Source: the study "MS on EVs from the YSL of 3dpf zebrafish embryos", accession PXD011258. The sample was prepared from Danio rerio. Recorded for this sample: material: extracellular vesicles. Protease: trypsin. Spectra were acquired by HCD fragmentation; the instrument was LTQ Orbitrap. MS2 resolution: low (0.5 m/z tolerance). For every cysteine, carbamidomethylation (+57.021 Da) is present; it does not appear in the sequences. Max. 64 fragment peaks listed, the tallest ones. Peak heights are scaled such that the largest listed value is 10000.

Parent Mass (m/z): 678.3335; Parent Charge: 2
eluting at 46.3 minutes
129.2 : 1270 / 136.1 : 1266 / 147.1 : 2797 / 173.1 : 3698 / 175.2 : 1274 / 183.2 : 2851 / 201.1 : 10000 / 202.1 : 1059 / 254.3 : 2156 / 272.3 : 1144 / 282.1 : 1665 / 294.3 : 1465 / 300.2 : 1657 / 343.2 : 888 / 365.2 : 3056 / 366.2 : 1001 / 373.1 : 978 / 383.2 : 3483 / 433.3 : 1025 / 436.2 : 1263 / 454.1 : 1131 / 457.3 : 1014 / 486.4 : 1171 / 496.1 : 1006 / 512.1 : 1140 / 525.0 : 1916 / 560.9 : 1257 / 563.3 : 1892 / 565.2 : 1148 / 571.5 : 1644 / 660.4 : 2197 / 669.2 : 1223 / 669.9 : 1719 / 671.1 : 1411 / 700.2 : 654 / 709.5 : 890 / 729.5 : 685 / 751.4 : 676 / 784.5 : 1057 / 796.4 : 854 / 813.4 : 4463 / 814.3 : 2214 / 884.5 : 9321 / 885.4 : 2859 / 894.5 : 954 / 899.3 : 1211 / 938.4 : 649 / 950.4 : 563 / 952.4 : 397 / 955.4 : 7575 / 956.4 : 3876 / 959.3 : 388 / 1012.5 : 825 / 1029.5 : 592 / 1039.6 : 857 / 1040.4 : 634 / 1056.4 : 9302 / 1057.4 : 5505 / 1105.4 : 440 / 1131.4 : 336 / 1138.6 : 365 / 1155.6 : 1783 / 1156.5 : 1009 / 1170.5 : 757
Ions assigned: 147.1 = y1 +K | 294.3 = y2 +F | 457.3 = y3 +Y | 813.4 = y6 +NQN | 884.5 = y7 +A | 955.4 = y8 +A | 1056.4 = y9 +T | 1155.6 = y10 +V | 201.1 = b2 +EA | 300.2 = b3 +V | 899.3 = b9 | 129.2 = y1-H2O | 796.4 = y6-NH3 | 938.4 = y8-NH3 | 1138.6 = y10-NH3 | 183.2 = b2-H2O | 282.1 = b3-H2O | 383.2 = b4-H2O | 173.1 = a2 | 669.2 = precursor-H2O²⁺ | 136.1 = imm Y | 814.3 = y6 isotope | 885.4 = y7 isotope | 956.4 = y8 isotope | 1057.4 = y9 isotope | 1156.5 = y10 isotope
Proposed sequence: EAVTAANQNYFK (prob. 0.99)
Modified residues: none; Theoretical neutral mass: 1354.6517 Da; Backbone bonds with an ion: 8 of 11; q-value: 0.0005; Protein match: UDP-galactose translocator isoform X1 (slc35a2, A0AB32TYL4); Position in protein: 190-201; Protein's organism: Danio rerio